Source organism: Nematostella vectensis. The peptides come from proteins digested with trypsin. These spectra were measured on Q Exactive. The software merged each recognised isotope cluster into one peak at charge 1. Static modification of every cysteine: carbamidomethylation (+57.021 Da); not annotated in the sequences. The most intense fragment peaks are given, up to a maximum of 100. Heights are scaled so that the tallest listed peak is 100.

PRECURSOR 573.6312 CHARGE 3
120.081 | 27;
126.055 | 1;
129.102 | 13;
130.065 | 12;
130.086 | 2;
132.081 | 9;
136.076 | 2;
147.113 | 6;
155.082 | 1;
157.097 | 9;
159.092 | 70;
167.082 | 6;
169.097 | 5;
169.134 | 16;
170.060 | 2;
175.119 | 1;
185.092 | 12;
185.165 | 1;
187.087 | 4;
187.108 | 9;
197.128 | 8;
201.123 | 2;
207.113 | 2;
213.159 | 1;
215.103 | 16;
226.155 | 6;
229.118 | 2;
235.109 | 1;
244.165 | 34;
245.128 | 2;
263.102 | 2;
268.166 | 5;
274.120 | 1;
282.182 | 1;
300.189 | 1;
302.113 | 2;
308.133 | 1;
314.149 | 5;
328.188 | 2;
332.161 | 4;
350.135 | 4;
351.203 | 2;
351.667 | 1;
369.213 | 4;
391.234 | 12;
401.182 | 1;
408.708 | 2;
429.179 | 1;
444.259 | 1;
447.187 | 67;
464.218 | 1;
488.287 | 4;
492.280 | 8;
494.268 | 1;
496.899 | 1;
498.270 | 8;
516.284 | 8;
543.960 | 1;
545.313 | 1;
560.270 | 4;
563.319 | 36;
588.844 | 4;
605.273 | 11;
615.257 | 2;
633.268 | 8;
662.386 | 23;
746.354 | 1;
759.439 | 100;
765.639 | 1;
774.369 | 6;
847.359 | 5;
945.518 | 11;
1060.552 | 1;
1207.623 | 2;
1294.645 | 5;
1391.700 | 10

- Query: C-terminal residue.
  It is lysine (K).

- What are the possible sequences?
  {"VDIPSFDWPVATFPK": 0.99}

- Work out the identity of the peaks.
  147.113 = y1 +K, 244.165 = y2 +P, 391.234 = y3 +F, 492.280 = y4 +T, 563.319 = y5 +A, 662.386 = y6 +V, 759.439 = y7 +P, 945.518 = y8 +W, 1060.552 = y9 +D, 1207.623 = y10 +F, 1294.645 = y11 +S, 1391.700 = y12 +P, 215.103 = b2 +VD, 328.188 = b3 +I, 774.369 = b7, 129.102 = y1-H2O, 130.086 = y1-NH3, 226.155 = y2-H2O, 545.313 = y5-H2O, 187.108 = a2, 300.189 = a3, 157.097 = internal PS-CO, 167.082 = internal PS-H2O, 169.134 = internal PV-CO, 185.092 = internal PS, 197.128 = internal PV, 201.123 = internal DI-CO, 207.113 = internal SF-CO, 229.118 = internal DI, 235.109 = internal SF, 245.128 = internal FP, 263.102 = internal FD, 268.166 = internal PVA, 274.120 = internal DW-CO, 302.113 = internal DW, 314.149 = internal PSF-H2O, 332.161 = internal PSF, 350.135 = internal SFD, 369.213 = internal PVAT, 447.187 = internal PSFD, 516.284 = internal PVATF, 633.268 = internal PSFDW, 120.081 = imm. F, 159.092 = imm. W

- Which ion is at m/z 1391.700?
  The m/z 1391.700 peak is y12, meaning the last 12 residues (PSFDWPVATFPK), charge 1+.

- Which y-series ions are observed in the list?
  y1, y2, y3, y4, y5, y6, y7, y8, y9, y10, y11 and y12.

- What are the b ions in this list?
  b2, b3 and b7.